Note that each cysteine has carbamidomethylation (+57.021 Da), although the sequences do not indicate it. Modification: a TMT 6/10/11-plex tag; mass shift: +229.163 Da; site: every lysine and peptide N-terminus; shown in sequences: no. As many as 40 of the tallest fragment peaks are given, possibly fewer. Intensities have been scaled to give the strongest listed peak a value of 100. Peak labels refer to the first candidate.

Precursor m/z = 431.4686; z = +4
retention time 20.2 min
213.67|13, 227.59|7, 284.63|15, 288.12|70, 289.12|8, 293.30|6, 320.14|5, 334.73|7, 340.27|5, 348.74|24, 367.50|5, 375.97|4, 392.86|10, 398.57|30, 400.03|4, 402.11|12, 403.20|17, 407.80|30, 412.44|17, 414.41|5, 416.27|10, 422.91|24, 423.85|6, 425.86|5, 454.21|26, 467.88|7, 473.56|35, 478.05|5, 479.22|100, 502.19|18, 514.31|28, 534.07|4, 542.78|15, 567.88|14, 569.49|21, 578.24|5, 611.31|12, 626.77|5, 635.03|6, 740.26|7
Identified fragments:
y2+: 288.12
y3+: 403.20
y4+: 502.19
y5++: 320.14
y8++: 514.31
y9++: 578.24
b2+: 454.21
b2++: 227.59
b3++: 284.63
b4++: 348.74
b7++: 542.78
b8++: 611.31
b8+++: 407.80
b10+++: 479.22
Peptide candidates:
  SHNQMQEHVDLR: 99%
Mods: only the fixed ones
Molecular formula: C68[13C]4H116N23[15N]O23S
Precursor error: -1.0 ppm
Share of listed intensity explained: 57%
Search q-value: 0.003
Measured neutral mass: 1721.845 Da
Peptide ends: one end was not made by the enzyme
Order taken from the database: S1-H2, M5-E7, L11-R12

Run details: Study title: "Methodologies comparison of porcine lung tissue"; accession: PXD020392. Sample from Sus scrofa domesticus. The sample: material: lung tissue; tmt mix: control and hydrogen sulfide inhalation lung samples; fraction: fraction 4. The proteins had been digested by trypsin. The peptide ions were fragmented by CID; the mass spectrometer was Orbitrap Fusion Lumos. The fragment scans are low resolution (about ±0.5 m/z).